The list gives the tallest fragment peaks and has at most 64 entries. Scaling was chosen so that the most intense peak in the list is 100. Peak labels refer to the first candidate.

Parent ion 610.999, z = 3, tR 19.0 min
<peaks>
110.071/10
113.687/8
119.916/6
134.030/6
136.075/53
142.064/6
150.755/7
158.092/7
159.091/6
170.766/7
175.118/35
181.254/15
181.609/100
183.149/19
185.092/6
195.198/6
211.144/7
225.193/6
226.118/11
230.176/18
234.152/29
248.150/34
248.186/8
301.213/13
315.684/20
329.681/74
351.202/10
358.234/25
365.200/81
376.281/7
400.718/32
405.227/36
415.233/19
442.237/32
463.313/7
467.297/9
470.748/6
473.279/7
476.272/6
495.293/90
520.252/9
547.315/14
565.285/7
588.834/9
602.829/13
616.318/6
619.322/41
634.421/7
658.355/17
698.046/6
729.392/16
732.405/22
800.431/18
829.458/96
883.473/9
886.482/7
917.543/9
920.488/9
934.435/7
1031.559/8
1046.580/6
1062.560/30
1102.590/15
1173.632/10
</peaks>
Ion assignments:
y1 175.118
y3 405.227
y4 520.252
y5 619.322
y6 732.405
y7 829.458
y7++ 415.233
y9 1031.559
y10 1102.590
y11 1173.632
b1 358.234
b2 495.293
b2++ 248.150
b3 658.355
b3++ 329.681
b4 729.392
b4++ 365.200
b5 800.431
b5++ 400.718
y1-NH3 158.092
b6-H2O 883.473
b6-H2O++ 442.237
a2 467.297
int PI-CO 183.149
int PI 211.144
Imm-H 110.071
Imm-Y 136.075
Matches: {"[+229.1629]-QHYAATTPIVDMVR": "99%"}
Modified residues: a TMT 6/10/11-plex tag on the N-terminus; Elemental formula: C78[13C]4H132N21[15N]O23S; Explained intensity: 65%; Cleavages seen: 11 of 13; Protein match: Sulfite reductase [NADPH] flavoprotein alpha-component (cysJ, Q8X7U1); Organism: Escherichia coli; Order taken from the database: M12-V13

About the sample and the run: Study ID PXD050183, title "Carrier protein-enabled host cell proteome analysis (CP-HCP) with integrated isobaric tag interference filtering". The material is from Escherichia coli. The study tests how a high-abundance recombinant protein (BSA) interferes with quantification of E. coli host cell proteins in TMT-multiplexed carrier-proteome experiments. It compares MS2 and MS3 (SPS with real-time search) acquisition methods and introduces an interference detection channel to flag co-isolation and co-fragmentation. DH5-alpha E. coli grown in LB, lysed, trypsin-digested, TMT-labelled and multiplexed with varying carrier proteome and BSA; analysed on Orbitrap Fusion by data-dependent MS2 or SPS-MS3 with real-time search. The sample: strain: DH5-alpha; material: cell lysate digest; medium: LB broth. Peptides were generated by digestion with trypsin. Mass spectrometer Orbitrap Fusion, fragmentation HCD.